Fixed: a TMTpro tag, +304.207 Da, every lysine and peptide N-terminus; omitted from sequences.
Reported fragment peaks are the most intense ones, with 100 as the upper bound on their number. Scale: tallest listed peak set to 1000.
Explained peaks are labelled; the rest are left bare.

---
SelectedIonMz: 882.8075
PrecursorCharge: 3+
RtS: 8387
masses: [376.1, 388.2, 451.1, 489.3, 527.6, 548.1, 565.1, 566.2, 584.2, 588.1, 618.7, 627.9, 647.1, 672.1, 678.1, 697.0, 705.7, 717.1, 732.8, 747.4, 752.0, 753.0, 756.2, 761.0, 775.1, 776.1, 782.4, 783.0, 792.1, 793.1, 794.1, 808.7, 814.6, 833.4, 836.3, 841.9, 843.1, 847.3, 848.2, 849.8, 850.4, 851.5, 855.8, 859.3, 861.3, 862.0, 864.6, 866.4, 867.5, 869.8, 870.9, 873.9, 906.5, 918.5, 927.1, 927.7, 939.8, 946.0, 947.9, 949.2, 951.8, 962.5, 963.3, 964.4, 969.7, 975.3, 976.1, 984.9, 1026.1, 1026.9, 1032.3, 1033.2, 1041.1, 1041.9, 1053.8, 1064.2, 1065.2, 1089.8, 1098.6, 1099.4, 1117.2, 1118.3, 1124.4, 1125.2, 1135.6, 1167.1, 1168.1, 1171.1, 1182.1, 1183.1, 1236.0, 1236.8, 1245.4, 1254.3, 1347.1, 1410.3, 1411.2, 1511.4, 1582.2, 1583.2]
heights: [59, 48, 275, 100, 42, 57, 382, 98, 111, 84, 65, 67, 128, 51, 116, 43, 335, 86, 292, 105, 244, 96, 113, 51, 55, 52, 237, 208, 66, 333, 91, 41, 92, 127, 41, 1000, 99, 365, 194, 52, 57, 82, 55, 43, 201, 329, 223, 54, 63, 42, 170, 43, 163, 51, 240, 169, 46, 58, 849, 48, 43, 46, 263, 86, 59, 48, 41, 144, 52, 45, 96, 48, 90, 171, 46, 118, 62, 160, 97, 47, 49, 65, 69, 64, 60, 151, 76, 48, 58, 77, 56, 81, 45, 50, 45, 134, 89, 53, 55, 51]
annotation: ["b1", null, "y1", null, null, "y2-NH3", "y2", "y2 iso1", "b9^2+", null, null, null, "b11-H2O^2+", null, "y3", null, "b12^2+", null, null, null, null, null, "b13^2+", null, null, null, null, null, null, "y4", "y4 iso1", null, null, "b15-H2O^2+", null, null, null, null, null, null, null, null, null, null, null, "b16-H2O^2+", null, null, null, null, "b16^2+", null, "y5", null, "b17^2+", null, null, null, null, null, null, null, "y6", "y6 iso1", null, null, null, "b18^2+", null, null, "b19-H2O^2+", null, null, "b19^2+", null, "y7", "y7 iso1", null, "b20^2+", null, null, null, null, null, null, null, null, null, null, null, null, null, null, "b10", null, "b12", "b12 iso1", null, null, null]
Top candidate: AYTANDGGISGVTATGIDLNK
Probability correct: 99%
PTMs: only the fixed ones
Elemental formula: C102[13C]14H190N26[15N]4O39
Share of listed intensity explained: 36%
Bonds covered: 12 of 20
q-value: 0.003
Peptide ends: one end was not made by the enzyme
Residues the ladder does not order: Y2-I9, G11-V12

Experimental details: The analysed material came from Bacillus phage SPO1. The protein sample was treated with trypsin for digestion. These are CID spectra acquired on Orbitrap Eclipse. Fragments were measured at unit resolution, so match them within 0.5 m/z.